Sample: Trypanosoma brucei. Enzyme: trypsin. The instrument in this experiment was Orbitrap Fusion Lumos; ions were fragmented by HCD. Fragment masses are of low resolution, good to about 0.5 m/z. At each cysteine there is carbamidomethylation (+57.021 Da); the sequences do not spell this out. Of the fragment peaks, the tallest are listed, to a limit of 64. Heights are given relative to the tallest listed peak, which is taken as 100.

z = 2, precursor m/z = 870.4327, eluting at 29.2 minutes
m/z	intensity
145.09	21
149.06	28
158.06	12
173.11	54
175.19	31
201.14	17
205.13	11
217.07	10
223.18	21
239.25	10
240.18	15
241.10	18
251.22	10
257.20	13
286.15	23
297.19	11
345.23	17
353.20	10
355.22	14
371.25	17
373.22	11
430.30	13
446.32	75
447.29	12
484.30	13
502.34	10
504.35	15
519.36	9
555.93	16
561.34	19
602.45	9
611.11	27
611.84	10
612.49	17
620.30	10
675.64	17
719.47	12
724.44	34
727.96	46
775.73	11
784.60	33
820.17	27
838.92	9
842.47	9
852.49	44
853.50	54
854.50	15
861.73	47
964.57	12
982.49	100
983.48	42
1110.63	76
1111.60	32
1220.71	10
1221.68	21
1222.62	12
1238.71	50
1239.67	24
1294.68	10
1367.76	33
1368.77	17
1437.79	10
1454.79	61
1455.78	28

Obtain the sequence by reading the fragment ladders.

The precursor at m/z 870.4327, charge 2+, has a neutral mass of 1738.851 Da.

y series read C-terminus first; origin at water plus a proton (19.018):
y1 175.19: +156.17 = R
y3 345.23: +170.04 = tentatively A + V, or G + L/I, order unknown
y4 446.32: +101.09 = T
y5 561.34: +115.02 = D
y6 724.44: +163.10 = Y
y7 853.50: +129.06 = E
y8 982.49: +128.99 = E
y9 1110.63: +128.14 = K/Q
y10 1238.71: +128.08 = K/Q
y11 1367.76: +129.05 = E
y12 1454.79: +87.03 = S
Gap from the last y ion to MH+: 285.07 = tentatively E + R, or V + W, order unknown

b series, N-terminal end first, starting from the mass of a proton (1.007):
b2 173.11: +172.10 = tentatively A + T, or D + G, order unknown
b3 286.15: +113.04 = L/I
b4 373.22: +87.07 = S
b5 502.34: +129.12 = E
b 1294.68: +792.34 = an unresolved gap

What the steps support is [172.10]LSE(K/Q)(K/Q)EEYDT[170.04]R; they leave the rest open. Each L may be isoleucine.

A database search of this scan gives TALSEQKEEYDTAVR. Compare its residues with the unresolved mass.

172.10 Da is TA, whose residues add up to 172.085.
170.04 Da is AV, whose residues add up to 170.106.
Its calculated mass is 1738.837 Da, and the precursor gives 1738.851.

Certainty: confident, 99%
Ion assignments: 145.09 (a2), 173.11 (b2), 175.19 (y1), 257.20 (y2-NH3), 286.15 (b3), 345.23 (y3), 355.22 (b4-H2O), 373.22 (b4), 446.32 (y4), 447.29 (y4 M+1), 484.30 (b5-H2O), 502.34 (b5), 555.93 (y9²⁺), 561.34 (y5), 602.45 (a6), 612.49 (b6-H2O), 724.44 (y6), 727.96 (y12²⁺), 784.60 (y13²⁺), 820.17 (y14²⁺), 853.50 (y7), 854.50 (y7 M+1), 861.73 (precursor-H2O²⁺), 982.49 (y8), 983.48 (y8 M+1), 1110.63 (y9), 1111.60 (y9 M+1), 1221.68 (y10-NH3), 1222.62 (y10-NH3 M+1), 1238.71 (y10), 1239.67 (y10 M+1), 1294.68 (b11), 1367.76 (y11), 1368.77 (y11 M+1), 1454.79 (y12), 1455.78 (y12 M+1)